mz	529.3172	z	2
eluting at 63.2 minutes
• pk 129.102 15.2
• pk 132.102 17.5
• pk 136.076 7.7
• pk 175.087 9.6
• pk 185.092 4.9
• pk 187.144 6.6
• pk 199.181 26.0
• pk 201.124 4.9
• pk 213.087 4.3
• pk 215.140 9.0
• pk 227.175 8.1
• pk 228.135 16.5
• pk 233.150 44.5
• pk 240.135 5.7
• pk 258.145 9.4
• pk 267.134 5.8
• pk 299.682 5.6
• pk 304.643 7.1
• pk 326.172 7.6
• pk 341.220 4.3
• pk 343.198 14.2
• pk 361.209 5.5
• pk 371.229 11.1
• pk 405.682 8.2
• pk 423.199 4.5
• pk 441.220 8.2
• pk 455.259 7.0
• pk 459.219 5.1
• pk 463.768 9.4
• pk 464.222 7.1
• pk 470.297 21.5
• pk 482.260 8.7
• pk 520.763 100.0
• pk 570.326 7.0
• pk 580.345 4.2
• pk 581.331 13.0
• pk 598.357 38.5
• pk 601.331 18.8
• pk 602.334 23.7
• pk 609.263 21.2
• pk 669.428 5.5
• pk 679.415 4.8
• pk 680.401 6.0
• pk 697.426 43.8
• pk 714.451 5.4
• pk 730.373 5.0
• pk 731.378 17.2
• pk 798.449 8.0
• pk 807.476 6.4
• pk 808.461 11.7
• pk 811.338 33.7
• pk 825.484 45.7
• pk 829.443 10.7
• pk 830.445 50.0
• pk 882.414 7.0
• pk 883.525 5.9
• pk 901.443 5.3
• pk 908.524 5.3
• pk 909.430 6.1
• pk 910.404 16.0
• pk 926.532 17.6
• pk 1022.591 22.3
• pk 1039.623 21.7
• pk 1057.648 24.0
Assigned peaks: 132.102 y1 +L | 233.150 y2 +T | 361.209 y3 +Q | 258.145 b2 +KE | 371.229 b3 +L | 470.297 b4 +V | 598.357 b5 +Q | 299.682 b5++ | 697.426 b6 +V | 825.484 b7 +Q | 926.532 b8 +T | 463.768 b8++ | 215.140 y2-H2O | 343.198 y3-H2O | 570.326 y5-H2O | 240.135 b2-H2O | 580.345 b5-H2O | 581.331 b5-NH3 | 679.415 b6-H2O | 680.401 b6-NH3 | 807.476 b7-H2O | 808.461 b7-NH3 | 908.524 b8-H2O | 455.259 b8-NH3++ | 669.428 a6 | 341.220 internal-LVQ
Possible sequences: {"KELVQVQTL": "99%"}
PTMs: none
Elemental formula: C47H84N12O15
Precursor mass error: +1.8 ppm
Backbone bonds with an ion: 7 of 8
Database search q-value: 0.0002
Protein: Early endosome antigen 1 (EEA1, Q15075)
Protein positions: 228-236
Taxon: Homo sapiens
Measured neutral mass: 1056.620 Da
Stretches of unproven order: K1-E2

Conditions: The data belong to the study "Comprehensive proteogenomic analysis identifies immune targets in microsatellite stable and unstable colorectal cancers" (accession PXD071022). Origin (species): Homo sapiens. Experimental condition: material: primary tumor tissue (large intestine); clinical group: colorectal adenocarcinoma; extract: HLA class I peptides (W6/32 immunoprecipitation). Proteolytic digestion was not part of the sample preparation. Acquired on Orbitrap Ascend.